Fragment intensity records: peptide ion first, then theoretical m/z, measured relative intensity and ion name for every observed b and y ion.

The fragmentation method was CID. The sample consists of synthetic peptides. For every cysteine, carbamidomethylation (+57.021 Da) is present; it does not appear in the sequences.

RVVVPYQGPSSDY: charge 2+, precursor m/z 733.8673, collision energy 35
297.11 2 y2
355.25 9 b3
454.31 84 b4
551.37 2 b5
568.22 8 y5
585.82 2 b11(2+)
625.25 22 y6
643.33 14 b12(2+)
714.43 10 b6
753.30 7 y7
842.49 30 b7
899.51 10 b8
916.37 2 y8
996.56 3 b9
1013.42 100 y9
1083.59 3 b10
1112.49 9 y10
1170.63 3 b11

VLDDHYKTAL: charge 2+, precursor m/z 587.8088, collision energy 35
203.14 9 y2
213.16 10 b2
290.64 1 b5(2+)
304.19 4 y3
328.19 12 b3
366.71 9 y6(2+)
372.17 2 b6(2+)
424.22 6 y7(2+)
432.28 14 y4
436.22 4 b7(2+)
443.21 9 b4
481.73 52 y8(2+)
486.74 32 b8(2+)
522.26 100 b9(2+)
538.27 37 y9(2+)
580.27 19 b5
595.34 8 y5
732.40 19 y6
743.34 19 b6
847.43 17 y7
871.43 31 b7
962.46 33 y8
972.48 9 b8
1043.52 8 b9
1075.54 2 y9

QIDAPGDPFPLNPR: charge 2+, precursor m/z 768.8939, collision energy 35
242.15 2 b2
272.17 15 y2
357.18 5 b3
386.21 11 y3
428.21 22 b4
499.30 2 y4
555.29 61 y10(2+)
582.29 1 b6
590.81 9 y11(2+)
596.35 55 y5
648.32 3 y12(2+)
697.32 28 b7
704.86 2 y13(2+)
743.42 2 y6
840.47 100 y7
941.44 18 b9
955.50 5 y8
1012.52 5 y9
1109.57 86 y10
1151.57 6 b11
1180.61 12 y11
1265.62 11 b12
1295.64 19 y12

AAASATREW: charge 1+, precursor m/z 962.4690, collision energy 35
334.14 2 y2
372.19 5 b5
473.24 22 b6
490.24 10 y3
591.29 12 y4
629.34 100 b7
662.33 17 y5
749.36 17 y6
758.38 100 b8
820.39 12 y7
891.43 5 y8

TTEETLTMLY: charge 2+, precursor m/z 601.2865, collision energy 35
182.08 34 y1
295.17 41 y2
426.21 39 y3
461.19 14 b4
527.25 98 y4
562.24 25 b5
640.34 19 y5
675.32 97 b6
741.39 19 y6
776.37 41 b7
870.43 2 y7
907.41 76 b8
1020.49 100 b9